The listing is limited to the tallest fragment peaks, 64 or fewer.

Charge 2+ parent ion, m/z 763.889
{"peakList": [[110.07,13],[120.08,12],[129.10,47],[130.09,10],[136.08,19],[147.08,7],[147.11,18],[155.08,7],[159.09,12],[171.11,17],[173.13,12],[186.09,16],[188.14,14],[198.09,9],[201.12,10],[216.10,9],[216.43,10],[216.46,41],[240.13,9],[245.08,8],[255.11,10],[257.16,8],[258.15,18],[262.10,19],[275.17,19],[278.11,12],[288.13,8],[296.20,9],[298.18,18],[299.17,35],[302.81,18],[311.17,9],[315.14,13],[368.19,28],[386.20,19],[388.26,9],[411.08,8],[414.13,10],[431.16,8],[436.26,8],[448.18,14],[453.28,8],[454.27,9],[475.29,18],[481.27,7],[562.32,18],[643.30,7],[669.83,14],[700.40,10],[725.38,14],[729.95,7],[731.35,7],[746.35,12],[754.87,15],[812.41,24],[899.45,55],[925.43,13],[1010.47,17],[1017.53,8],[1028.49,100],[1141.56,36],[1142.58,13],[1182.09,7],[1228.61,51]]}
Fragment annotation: 147.11 [y(1) +K]; 275.17 [y(2) +Q]; 388.26 [y(3) +I]; 475.29 [y(4) +S]; 562.32 [y(5) +S]; 725.38 [y(6) +Y]; 812.41 [y(7) +S]; 899.45 [y(8) +S]; 1028.49 [y(9) +E]; 1141.56 [y(10) +I]; 1228.61 [y(11) +S]; 171.11 [b(2) +LG]; 299.17 [b(3) +Q]; 386.20 [b(4) +S]; 129.10 [y(1)-H2O]; 130.09 [y(1)-NH3]; 257.16 [y(2)-H2O]; 258.15 [y(2)-NH3]; 1010.47 [y(9)-H2O]; 669.83 [y(12)-H2O++]; 368.19 [b(4)-H2O]; 481.27 [b(5)-H2O]; 173.13 [int SI-CO]; 186.09 [int GQ]; 198.09 [int QS-H2O]; 201.12 [int SI]; 216.10 [int QS]; 136.08 [immonium Y]
Suggested sequence: LGQSIESSYSSIQK
Probability: 0.99
Modifications: none
Matched intensity: 62%
Backbone bonds with an ion: 12 of 13
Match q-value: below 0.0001
Neutral mass: 1525.763 Da

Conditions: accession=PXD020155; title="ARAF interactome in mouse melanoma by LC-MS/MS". Source species: Mus musculus. Recorded for this sample: strain: NRAS-mutated mouse melanoma cells; material: cultured melanoma cells; medium: HAM F-12 with 10% fetal bovine serum; extract: anti-ARAF immunoprecipitation, on-bead tryptic digest. Proteins were proteolysed with trypsin. Precursors were fragmented using HCD; instrument: Q Exactive HF-X.